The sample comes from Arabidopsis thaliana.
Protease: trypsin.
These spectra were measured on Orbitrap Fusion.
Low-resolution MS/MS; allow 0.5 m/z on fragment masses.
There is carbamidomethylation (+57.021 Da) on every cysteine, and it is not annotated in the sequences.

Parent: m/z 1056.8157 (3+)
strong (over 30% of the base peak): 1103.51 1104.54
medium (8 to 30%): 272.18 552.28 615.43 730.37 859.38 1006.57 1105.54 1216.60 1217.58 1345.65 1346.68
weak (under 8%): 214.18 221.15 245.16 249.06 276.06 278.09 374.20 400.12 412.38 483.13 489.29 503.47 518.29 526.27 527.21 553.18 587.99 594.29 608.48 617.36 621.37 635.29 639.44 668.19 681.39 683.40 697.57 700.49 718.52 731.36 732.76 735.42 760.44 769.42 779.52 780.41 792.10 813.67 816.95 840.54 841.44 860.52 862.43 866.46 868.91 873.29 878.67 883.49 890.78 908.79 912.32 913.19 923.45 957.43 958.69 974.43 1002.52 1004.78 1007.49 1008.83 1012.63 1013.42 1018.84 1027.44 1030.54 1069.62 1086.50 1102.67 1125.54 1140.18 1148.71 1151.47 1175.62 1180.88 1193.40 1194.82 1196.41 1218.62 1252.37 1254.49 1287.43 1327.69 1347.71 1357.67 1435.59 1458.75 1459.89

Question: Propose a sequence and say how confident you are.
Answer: TFYNLEDFYGNAM[+15.9949]QIELPFEDQSQPR 99%

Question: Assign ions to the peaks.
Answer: y2 (272.18); y5 (615.43); y6 (730.37); y7 (859.38); y8 (1006.57); y9 (1103.51); y9 2+ (552.28); y10 (1216.60); y11 (1345.65); y12 (1458.75); b2 (249.06); b4 (526.27); b5 (639.44); b7 (883.49); b8 (1030.54); b12 (1435.59); y9-NH3 (1086.50); b8-NH3 (1013.42); a2 (221.15); y6 M+1 (731.36); y7 M+1 (860.52); y8 M+1 (1007.49); y9 M+1 (1104.54); y10 M+1 (1217.58); y11 M+1 (1346.68); y12 M+1 (1459.89)

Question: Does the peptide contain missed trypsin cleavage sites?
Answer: No.

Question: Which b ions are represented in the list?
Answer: b2, b4, b5, b7, b8 and b12.